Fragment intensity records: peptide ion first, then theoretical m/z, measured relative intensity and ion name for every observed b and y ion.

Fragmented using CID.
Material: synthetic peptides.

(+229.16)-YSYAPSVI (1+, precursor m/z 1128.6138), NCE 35
393.234  6% = b1
415.255  1% = y4
480.266  14% = b2
643.329  39% = b3
714.366  100% = b4
811.419  3% = b5
898.451  16% = b6
997.519  47% = b7

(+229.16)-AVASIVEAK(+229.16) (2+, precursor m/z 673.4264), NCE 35
301.207  49% = b1
376.276  38% = y1
400.276  59% = b2
447.313  100% = y2
471.313  52% = b3
558.345  77% = b4
576.355  60% = y3
675.424  2% = y4
770.497  52% = b6
788.508  33% = y5
875.540  64% = y6
899.540  65% = b7
946.577  79% = y7
970.577  22% = b8
1045.646  44% = y8

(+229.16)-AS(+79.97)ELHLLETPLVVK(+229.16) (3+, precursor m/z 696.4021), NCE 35
344.252  2% = y4^2
376.276  27% = y1
392.778  8% = y5^2
424.199  15% = b5^2
443.302  5% = y6^2
468.206  3% = b2
475.344  38% = y2
480.741  14% = b6^2
507.823  2% = y7^2
537.283  20% = b7^2
564.365  3% = y8^2
574.413  24% = y3
597.248  8% = b3
601.805  100% = b8^2
620.908  6% = y9^2
652.328  58% = b9^2
687.497  27% = y4
689.437  1% = y10^2
700.855  3% = b10^2
710.332  3% = b4
745.979  4% = y11^2
757.397  32% = b11^2
784.549  77% = y5
806.931  44% = b12^2
810.500  2% = y12^2
847.391  8% = b5
856.465  18% = b13^2
885.597  18% = y6
894.000  1% = y13^2
960.475  5% = b6
1014.640  10% = y7
1073.559  2% = b7
1127.724  4% = y8
1202.602  4% = b8
1303.650  1% = b9

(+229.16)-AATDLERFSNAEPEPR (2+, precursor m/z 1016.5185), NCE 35
372.244  2% = b2
473.292  3% = b3
498.267  56% = y4
588.319  34% = b4
601.799  2% = y10^2
627.310  2% = y5
666.321  1% = y11^2
667.849  1% = b10^2
698.347  5% = y6
701.403  4% = b5
703.367  2% = b11^2
722.863  39% = y12^2
767.889  7% = b12^2
780.376  3% = y13^2
812.390  5% = y7
816.415  2% = b13^2
830.446  20% = b6
866.418  7% = y15^2
880.936  14% = b14^2
899.422  5% = y8
929.463  13% = b15^2
986.547  78% = b7
1046.490  10% = y9
1133.615  3% = b8
1202.591  18% = y10
1220.647  2% = b9
1331.634  2% = y11
1334.690  4% = b10
1405.727  6% = b11
1444.718  26% = y12
1534.770  100% = b12
1559.745  1% = y13
1631.823  2% = b13
1760.865  87% = b14
1857.918  4% = b15

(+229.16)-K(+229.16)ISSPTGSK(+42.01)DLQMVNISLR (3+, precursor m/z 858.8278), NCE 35
294.218  2% = b1^2
350.760  2% = b2^2
375.235  9% = y3
394.276  4% = b3^2
437.792  7% = b4^2
488.319  5% = y4
537.310  9% = y9^2
565.353  8% = b7^2
587.428  9% = b1
594.824  3% = y10^2
602.362  21% = y5
608.869  11% = b8^2
679.877  4% = y11^2
693.922  20% = b9^2
700.512  7% = b2
701.430  25% = y6
723.393  2% = y12^2
751.435  100% = b10^2
751.903  61% = y13^2
787.544  8% = b3
802.427  2% = y14^2
807.977  33% = b11^2
832.471  35% = y7
872.006  45% = b12^2
874.576  15% = b4
894.470  1% = y16^2
937.986  28% = y17^2
960.530  31% = y8
971.629  1% = b5
987.061  22% = b14^2
1044.082  11% = b15^2
1072.677  6% = b6
1073.614  36% = y9
1100.624  19% = b16^2
1129.698  4% = b7
1144.140  4% = b17^2
1188.641  25% = y10
1200.682  7% = b18^2
1216.730  5% = b8
1358.746  5% = y11
1386.836  1% = b9
1445.778  2% = y12
1501.863  2% = b10
1502.800  5% = y13
1603.847  2% = y14
1614.947  2% = b11
1700.900  3% = y15

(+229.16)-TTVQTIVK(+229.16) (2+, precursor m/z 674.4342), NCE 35
331.218  32% = b1
345.242  4% = y4^2
376.276  100% = y1
432.266  45% = b2
475.344  92% = y2
509.329  4% = y7^2
531.334  58% = b3
588.428  53% = y3
659.393  89% = b4
689.476  55% = y4
760.440  57% = b5
817.534  75% = y5
873.524  62% = b6
916.603  36% = y6
972.593  74% = b7
1017.651  57% = y7

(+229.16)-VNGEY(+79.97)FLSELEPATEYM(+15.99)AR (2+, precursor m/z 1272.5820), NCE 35
443.282  9% = b2
542.242  1% = y9^2
556.255  12% = y4
629.346  14% = b4
663.306  2% = y11^2
685.297  6% = y5
786.345  8% = y6
836.898  3% = y14^2
857.382  4% = y7
872.375  12% = b5
954.435  96% = y8
958.413  7% = y15^2
1019.444  24% = b6
1051.445  2% = y17^2
1083.478  25% = y9
1108.466  6% = y18^2
1132.528  35% = b7
1196.562  29% = y10
1219.560  31% = b8
1325.604  14% = y11
1348.602  25% = b9
1412.636  14% = y12
1461.686  31% = b10
1525.720  8% = y13
1590.729  100% = b11
1672.789  5% = y14
1687.782  1% = b12
1758.819  5% = b13
1859.867  3% = b14
1915.818  5% = y15
1988.909  5% = b15

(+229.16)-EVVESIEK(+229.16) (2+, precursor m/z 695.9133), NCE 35
359.213  88% = b1
376.276  70% = y1
458.281  94% = b2
505.318  62% = y2
557.350  70% = b3
618.402  46% = y3
686.392  100% = b4
705.434  84% = y4
773.424  36% = b5
834.477  82% = y5
886.508  25% = b6
933.545  89% = y6
1015.551  57% = b7
1032.614  63% = y7